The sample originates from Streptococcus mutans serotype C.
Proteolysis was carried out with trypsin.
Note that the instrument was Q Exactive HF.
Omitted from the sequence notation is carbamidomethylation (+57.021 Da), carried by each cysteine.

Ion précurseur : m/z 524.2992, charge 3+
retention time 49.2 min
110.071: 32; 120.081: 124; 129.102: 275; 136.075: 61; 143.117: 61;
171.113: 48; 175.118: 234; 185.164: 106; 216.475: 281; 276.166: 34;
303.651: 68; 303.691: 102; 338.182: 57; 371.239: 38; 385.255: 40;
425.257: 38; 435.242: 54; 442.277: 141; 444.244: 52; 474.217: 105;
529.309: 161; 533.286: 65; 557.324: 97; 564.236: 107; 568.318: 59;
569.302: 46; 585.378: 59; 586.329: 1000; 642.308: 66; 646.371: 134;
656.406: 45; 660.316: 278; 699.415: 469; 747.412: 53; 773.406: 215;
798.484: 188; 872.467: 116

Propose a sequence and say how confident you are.
SEKESVIVLGSGPIR
Match confidence: almost certain, 99%

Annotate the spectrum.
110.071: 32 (?); 120.081: 124 (?); 129.102: 275 (?); 136.075: 61 (?); 143.117: 61 (int LG-CO);
171.113: 48 (int LG); 175.118: 234 (y1); 185.164: 106 (?); 216.475: 281 (?); 276.166: 34 (?);
303.651: 68 (?); 303.691: 102 (?); 338.182: 57 (?); 371.239: 38 (?); 385.255: 40 (y3);
425.257: 38 (?); 435.242: 54 (?); 442.277: 141 (y4); 444.244: 52 (int KESV); 474.217: 105 (b4);
529.309: 161 (y5); 533.286: 65 (?); 557.324: 97 (?); 564.236: 107 (?); 568.318: 59 (y6-H2O);
569.302: 46 (y6-NH3); 585.378: 59 (?); 586.329: 1000 (y6); 642.308: 66 (b6-H2O); 646.371: 134 (?);
656.406: 45 (?); 660.316: 278 (b6); 699.415: 469 (y7); 747.412: 53 (?); 773.406: 215 (b7);
798.484: 188 (y8); 872.467: 116 (b8)

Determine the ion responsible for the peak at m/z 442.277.
The annotation at m/z 442.277 is y4, which stands for the last 4 residues (GPIR), charge 1+.

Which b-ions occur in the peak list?
b4, b6, b7 and b8.